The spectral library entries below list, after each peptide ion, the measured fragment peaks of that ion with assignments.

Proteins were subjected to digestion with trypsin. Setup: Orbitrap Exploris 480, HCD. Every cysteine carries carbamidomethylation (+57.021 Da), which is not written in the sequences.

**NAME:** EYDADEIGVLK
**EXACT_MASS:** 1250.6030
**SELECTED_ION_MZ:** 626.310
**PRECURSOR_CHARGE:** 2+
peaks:
101.0709		0.24
102.0550		0.27 <a1+>
104.0529		0.12
110.0713		0.20
120.0807		0.66
129.1021		0.91 <y1-H2O+>
130.0862		0.28 <y1-NH3+>
133.0434		0.12
136.0755		1.00 <immonium Y>
143.1179		0.12 <internal IG-CO>
147.1127		0.65 <y1+>
159.0771		0.15
159.0927		0.23
169.0967		0.11
171.0759		0.19
171.1119		0.13 <internal IG>
171.1487		0.11
175.1190		0.24
183.1126		0.13
187.1437		0.12
189.0884		0.10
197.1281		0.10
199.1797		0.11
200.1390		0.13
201.1233		0.18
216.0991		0.14
218.1497		0.19
227.1017		0.12
228.1339		0.18
230.1131		0.27
247.1067		0.56
260.1966		0.33 <y2+>
262.1498		0.17
265.1178		0.64 <a2+>
270.1464		0.17
275.1026		0.30 <b2-H2O+>
282.1807		0.15
288.2022		0.22
355.1603		0.16
390.1292		0.43 <b3-H2O+>
414.2342		0.39
416.2874		0.33 <y4+>
428.2878		0.25
461.1635		0.10 <b4-H2O+>
491.2171		0.15
499.3224		0.11
529.3690		0.20 <y5+>
604.2993		0.22
612.3359		0.12
617.8006		0.11 <prec-NH3++>
658.4134		0.20 <y6+>
722.4220		0.11
725.4367		0.12
751.3730		0.39
773.4408		0.67 <y7+>
822.4114		0.19
840.4490		0.17
844.4799		0.35 <y8+>
878.4808		0.11
959.5027		0.55 <y9+>
989.5273		0.18
991.4748		0.13
1023.5037		0.12
1024.5013		0.25
//
Certainty: 98%